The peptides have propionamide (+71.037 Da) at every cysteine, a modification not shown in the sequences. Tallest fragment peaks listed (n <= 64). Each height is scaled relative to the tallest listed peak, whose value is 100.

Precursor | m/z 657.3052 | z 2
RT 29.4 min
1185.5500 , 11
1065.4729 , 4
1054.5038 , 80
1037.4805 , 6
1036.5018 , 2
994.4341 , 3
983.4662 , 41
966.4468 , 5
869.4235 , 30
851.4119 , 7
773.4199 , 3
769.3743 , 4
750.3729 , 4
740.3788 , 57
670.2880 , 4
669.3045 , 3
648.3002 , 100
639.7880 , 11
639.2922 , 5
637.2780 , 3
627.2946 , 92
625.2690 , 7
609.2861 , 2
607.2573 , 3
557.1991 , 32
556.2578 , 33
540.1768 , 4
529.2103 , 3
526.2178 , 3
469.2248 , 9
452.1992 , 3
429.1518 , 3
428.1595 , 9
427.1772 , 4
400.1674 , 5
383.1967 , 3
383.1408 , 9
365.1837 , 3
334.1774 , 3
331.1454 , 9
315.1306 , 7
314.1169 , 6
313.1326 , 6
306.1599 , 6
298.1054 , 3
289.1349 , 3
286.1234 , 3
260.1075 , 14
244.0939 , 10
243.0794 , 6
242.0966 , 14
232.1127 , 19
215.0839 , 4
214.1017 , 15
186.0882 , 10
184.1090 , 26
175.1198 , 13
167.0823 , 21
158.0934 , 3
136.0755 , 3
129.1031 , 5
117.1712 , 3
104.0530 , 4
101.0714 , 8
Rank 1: QMANEIASYMR
Est. probability: 99%
Alternative assignments: none
Modifications: none; Formula: C54H88N16O18S2; Precursor mass error: +4.1 ppm; Share of listed intensity explained: 77%; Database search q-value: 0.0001; Protein: Fructose-1,6-bisphosphate aldolase/phosphatase (fbp, A0A1M6EZI1); Residues the ladder does not order: none
Matched peaks:
1185.5500 , 11 y10
1065.4729 , 4 unassigned
1054.5038 , 80 y9
1037.4805 , 6 y9-17
1036.5018 , 2 y9-18
994.4341 , 3 unassigned
983.4662 , 41 y8
966.4468 , 5 y8-17
869.4235 , 30 y7
851.4119 , 7 y7-18
773.4199 , 3 unassigned
769.3743 , 4 unassigned
750.3729 , 4 unassigned
740.3788 , 57 y6
670.2880 , 4 b6-17
669.3045 , 3 b6-18
648.3002 , 100 prec-18^2
639.7880 , 11 unassigned
639.2922 , 5 unassigned
637.2780 , 3 unassigned
627.2946 , 92 y5
625.2690 , 7 unassigned
609.2861 , 2 y5-18
607.2573 , 3 unassigned
557.1991 , 32 unassigned
556.2578 , 33 y4
540.1768 , 4 unassigned
529.2103 , 3 unassigned
526.2178 , 3 unassigned
469.2248 , 9 y3
452.1992 , 3 y3-17
429.1518 , 3 unassigned
428.1595 , 9 b4-17
427.1772 , 4 b4-18
400.1674 , 5 unassigned
383.1967 , 3 unassigned
383.1408 , 9 unassigned
365.1837 , 3 unassigned
334.1774 , 3 unassigned
331.1454 , 9 b3
315.1306 , 7 internal ANE
314.1169 , 6 b3-17
313.1326 , 6 b3-18
306.1599 , 6 y2
298.1054 , 3 unassigned
289.1349 , 3 y2-17
286.1234 , 3 unassigned
260.1075 , 14 b2
244.0939 , 10 internal NE
243.0794 , 6 b2-17
242.0966 , 14 b2-18
232.1127 , 19 a2
215.0839 , 4 unassigned
214.1017 , 15 unassigned
186.0882 , 10 internal AN
184.1090 , 26 unassigned
175.1198 , 13 y1
167.0823 , 21 unassigned
158.0934 , 3 y1-17
136.0755 , 3 Y immonium
129.1031 , 5 unassigned
117.1712 , 3 unassigned
104.0530 , 4 M immonium
101.0714 , 8 a1

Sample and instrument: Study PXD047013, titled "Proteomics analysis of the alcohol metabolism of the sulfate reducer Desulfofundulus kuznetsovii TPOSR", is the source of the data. The sample was obtained from Desulfofundulus sp. TPOSR. The sample: strain: TPOSR (DSM 110707); genome: GCF_011393055.1; material: cells; treatment: lactate (20 mM) as electron donor; time: mid-exponential phase. Peptides were generated by digestion with trypsin. Instrument and fragmentation method: Orbitrap Exploris 480, HCD.